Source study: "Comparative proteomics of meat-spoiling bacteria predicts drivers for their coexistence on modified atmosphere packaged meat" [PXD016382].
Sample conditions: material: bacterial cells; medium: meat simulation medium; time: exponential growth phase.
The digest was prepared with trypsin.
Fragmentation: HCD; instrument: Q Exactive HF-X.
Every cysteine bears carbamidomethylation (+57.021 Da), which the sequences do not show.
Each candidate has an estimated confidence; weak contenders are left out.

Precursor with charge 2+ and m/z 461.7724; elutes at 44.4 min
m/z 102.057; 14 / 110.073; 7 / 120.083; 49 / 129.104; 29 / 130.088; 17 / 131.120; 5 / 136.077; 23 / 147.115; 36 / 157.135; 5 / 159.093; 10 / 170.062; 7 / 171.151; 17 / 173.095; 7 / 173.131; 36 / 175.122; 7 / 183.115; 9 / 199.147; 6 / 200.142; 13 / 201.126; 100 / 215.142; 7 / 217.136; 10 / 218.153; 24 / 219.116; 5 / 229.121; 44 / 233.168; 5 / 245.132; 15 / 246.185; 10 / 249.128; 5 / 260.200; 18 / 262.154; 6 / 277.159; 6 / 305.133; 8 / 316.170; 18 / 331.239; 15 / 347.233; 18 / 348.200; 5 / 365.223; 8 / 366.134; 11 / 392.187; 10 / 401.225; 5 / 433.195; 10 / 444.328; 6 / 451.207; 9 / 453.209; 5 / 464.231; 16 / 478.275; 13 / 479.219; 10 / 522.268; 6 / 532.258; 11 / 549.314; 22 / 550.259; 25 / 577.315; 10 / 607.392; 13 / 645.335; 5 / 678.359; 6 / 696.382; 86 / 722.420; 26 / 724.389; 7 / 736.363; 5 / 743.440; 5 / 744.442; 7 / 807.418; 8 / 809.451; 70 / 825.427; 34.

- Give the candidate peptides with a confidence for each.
  ISDYLAIK
Chance of being right: 99%

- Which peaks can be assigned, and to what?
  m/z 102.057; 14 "?" / 110.073; 7 "?" / 120.083; 49 "?" / 129.104; 29 "y1-H2O" / 130.088; 17 "y1-NH3" / 131.120; 5 "?" / 136.077; 23 "imm(Y)" / 147.115; 36 "y1" / 157.135; 5 "?" / 159.093; 10 "?" / 170.062; 7 "?" / 171.151; 17 "?" / 173.095; 7 "?" / 173.131; 36 "a2" / 175.122; 7 "?" / 183.115; 9 "b2-H2O" / 199.147; 6 "?" / 200.142; 13 "?" / 201.126; 100 "b2" / 215.142; 7 "?" / 217.136; 10 "?" / 218.153; 24 "?" / 219.116; 5 "?" / 229.121; 44 "?" / 233.168; 5 "?" / 245.132; 15 "?" / 246.185; 10 "?" / 249.128; 5 "?" / 260.200; 18 "y2" / 262.154; 6 "?" / 277.159; 6 "?" / 305.133; 8 "?" / 316.170; 18 "?" / 331.239; 15 "y3" / 347.233; 18 "?" / 348.200; 5 "?" / 365.223; 8 "?" / 366.134; 11 "internal-SDY" / 392.187; 10 "internal-DYL" / 401.225; 5 "?" / 433.195; 10 "?" / 444.328; 6 "y4" / 451.207; 9 "?" / 453.209; 5 "?" / 464.231; 16 "?" / 478.275; 13 "?" / 479.219; 10 "b4" / 522.268; 6 "?" / 532.258; 11 "?" / 549.314; 22 "?" / 550.259; 25 "?" / 577.315; 10 "?" / 607.392; 13 "y5" / 645.335; 5 "b6-H2O" / 678.359; 6 "?" / 696.382; 86 "?" / 722.420; 26 "y6" / 724.389; 7 "?" / 736.363; 5 "?" / 743.440; 5 "?" / 744.442; 7 "?" / 807.418; 8 "?" / 809.451; 70 "y7" / 825.427; 34 "?".
Further peaks fit a co-eluting peptide: VEFAMTVK, 2+, precursor 462.75. Ions: 229.121 -> b2, 246.185 -> y2, 347.233 -> y3, 478.275 -> y4, 549.314 -> y5, 696.382 -> y6, 825.427 -> y7